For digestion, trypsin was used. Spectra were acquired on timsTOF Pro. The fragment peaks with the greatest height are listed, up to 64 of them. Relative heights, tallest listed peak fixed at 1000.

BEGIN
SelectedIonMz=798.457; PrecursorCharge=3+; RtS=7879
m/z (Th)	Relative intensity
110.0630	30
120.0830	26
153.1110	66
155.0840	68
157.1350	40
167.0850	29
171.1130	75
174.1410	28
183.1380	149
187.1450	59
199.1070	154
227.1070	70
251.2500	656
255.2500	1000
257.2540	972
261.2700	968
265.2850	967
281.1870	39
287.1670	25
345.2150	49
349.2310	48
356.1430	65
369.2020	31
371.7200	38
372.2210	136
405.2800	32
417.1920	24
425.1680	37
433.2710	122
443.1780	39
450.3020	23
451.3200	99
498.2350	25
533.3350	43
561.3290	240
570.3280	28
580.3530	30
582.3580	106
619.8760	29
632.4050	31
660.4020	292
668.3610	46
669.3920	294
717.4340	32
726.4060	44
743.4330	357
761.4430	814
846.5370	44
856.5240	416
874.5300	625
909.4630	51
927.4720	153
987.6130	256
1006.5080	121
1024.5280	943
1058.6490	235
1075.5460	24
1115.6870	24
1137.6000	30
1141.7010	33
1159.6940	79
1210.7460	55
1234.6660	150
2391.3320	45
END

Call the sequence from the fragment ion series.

Precursor m/z 798.457 at 3+ works out to 2392.349 Da neutral mass.

y ladder, read from the C-terminal end, beginning with water plus a proton (19.018):
y1 451.3200: +432.3022 = K(+304.21)
y2 582.3580: +131.0380 = M
y3 669.3920: +87.0340 = S
y5 927.4720: +258.0800 = tentatively E + E
y6 1024.5280: +97.0560 = P
y7 1137.6000: +113.0720 = L/I
y8 1234.6660: +97.0660 = P
Last y -> MH+ (whole peptide): 1158.69 = a gap, left open

b ions: N-terminus first, starting mass one proton (1.007):
b1 433.2710: +432.2637 = Q with the terminal +304.21
b2 561.3290: +128.0580 = Q
b3 660.4020: +99.0730 = V
b4 761.4430: +101.0410 = T
b5 874.5300: +113.0870 = L/I
b6 987.6130: +113.0830 = L/I
b7 1058.6490: +71.0360 = A
b8 1159.6940: +101.0450 = T

These singly charged ions give only part of the sequence: (tmtpro)-QQVTLLATPLP(258.0800 Da)SMK(tmtpro). Leu and Ile weigh the same, so both are written L.

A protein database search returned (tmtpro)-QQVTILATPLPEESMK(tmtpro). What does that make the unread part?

258.0800: EE, 258.085 by calculation
Peptide mass: 2392.353 Da (calculated).

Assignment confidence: confident
Fragment assignments: 171.1130 TP-CO internal | 199.1070 TP internal | 356.1430 PEE internal | 405.2800 a1+ | 433.2710 b1+ | 443.1780 PEES internal | 451.3200 y1+ | 533.3350 a2+ | 561.3290 b2+ | 582.3580 y2+ | 632.4050 a3+ | 660.4020 b3+ | 668.3610 y9++ | 669.3920 y3+ | 743.4330 b4-H2O+ | 761.4430 b4+ | 846.5370 a5+ | 856.5240 b5-H2O+ | 874.5300 b5+ | 909.4630 y5-H2O+ | 927.4720 y5+ | 987.6130 b6+ | 1006.5080 y6-H2O+ | 1024.5280 y6+ | 1058.6490 b7+ | 1137.6000 y7+ | 1141.7010 b8-H2O+ | 1159.6940 b8+ | 1234.6660 y8+